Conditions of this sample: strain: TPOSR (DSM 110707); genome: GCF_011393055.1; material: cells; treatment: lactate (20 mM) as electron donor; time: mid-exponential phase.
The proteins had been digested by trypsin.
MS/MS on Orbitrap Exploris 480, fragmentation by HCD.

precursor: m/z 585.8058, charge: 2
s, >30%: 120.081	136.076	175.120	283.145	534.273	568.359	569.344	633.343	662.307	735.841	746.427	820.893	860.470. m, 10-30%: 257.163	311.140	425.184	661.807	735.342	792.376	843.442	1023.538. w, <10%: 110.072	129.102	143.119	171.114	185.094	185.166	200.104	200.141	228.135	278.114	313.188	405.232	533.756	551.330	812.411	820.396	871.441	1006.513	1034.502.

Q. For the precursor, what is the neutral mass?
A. 1169.597 Da, obtained as 2 × (m/z − 1.00728).

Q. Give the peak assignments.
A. 175.120 [y1], 405.232 [y3], 534.273 [y4], 633.343 [y5], 746.427 [y6], 860.470 [y7], 1023.538 [y8], 311.140 [b2], 425.184 [b3], 257.163 [y2-NH3], 843.442 [y7-NH3], 1006.513 [y8-NH3], 283.145 [a2], 200.141 [internal-NI-CO], 228.135 [internal-NI], 278.114 [internal-YN], 120.081 [imm F], 136.076 [imm Y]

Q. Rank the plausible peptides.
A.
#1 FYNIVEMVR (99%)